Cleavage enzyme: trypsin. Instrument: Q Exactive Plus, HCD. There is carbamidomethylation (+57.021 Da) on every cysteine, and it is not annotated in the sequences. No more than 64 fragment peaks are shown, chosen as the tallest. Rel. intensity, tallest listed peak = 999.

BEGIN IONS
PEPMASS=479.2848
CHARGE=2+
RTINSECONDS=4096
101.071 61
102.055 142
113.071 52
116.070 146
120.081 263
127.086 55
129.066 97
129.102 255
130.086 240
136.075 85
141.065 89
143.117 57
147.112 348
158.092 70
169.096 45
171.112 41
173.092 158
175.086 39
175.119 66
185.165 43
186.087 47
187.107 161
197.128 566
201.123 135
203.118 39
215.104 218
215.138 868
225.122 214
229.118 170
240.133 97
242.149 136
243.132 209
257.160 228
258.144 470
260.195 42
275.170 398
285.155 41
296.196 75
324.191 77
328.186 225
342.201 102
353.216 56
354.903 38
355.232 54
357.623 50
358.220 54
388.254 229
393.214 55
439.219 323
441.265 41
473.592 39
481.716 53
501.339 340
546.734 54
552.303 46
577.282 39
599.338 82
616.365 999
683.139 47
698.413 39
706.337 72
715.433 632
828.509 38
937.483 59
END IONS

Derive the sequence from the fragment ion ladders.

Precursor neutral mass is 956.555 Da (m/z 479.2848, charge state 2+).

Take water plus a proton (19.018) as the start and read the y series from the C-terminus:
y1 147.112: +128.094 = K
y2 275.170: +128.058 = Q
y3 388.254: +113.084 = L/I
y4 501.339: +113.085 = L/I
y5 616.365: +115.026 = D
y6 715.433: +99.068 = V
y7 828.509: +113.076 = L/I
Gap from the last y ion to MH+: 129.05 = E

The b series goes from the N-terminus, and its starting value is a proton (1.007):
b2 243.132: +242.125 = a gap that may be E + L/I, or K + N (this step gives no order)
b3 342.201: +99.069 = V

The spectrum matches ELVDLIQK, whose calculated mass is 956.554 Da. The masses do not tell L from I, so that choice is not read from the ladders.

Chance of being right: 0.99
Peak assignments: 101.071: immonium Q | 102.055: a1 | 129.102: y1-H2O | 130.086: y1-NH3 | 147.112: y1 | 187.107: int VD-CO | 201.123: int DL-CO | 215.104: int VD | 215.138: a2 | 225.122: b2-H2O | 229.118: int DL | 242.149: int IQ | 243.132: b2 | 257.160: y2-H2O | 258.144: y2-NH3 | 275.170: y2 | 324.191: b3-H2O | 328.186: int LVD | 342.201: b3 | 355.232: int LIQ | 358.220: y6^2+ | 388.254: y3 | 439.219: b4-H2O | 501.339: y4 | 552.303: b5-H2O | 599.338: y5-NH3 | 616.365: y5 | 698.413: y6-NH3 | 715.433: y6 | 828.509: y7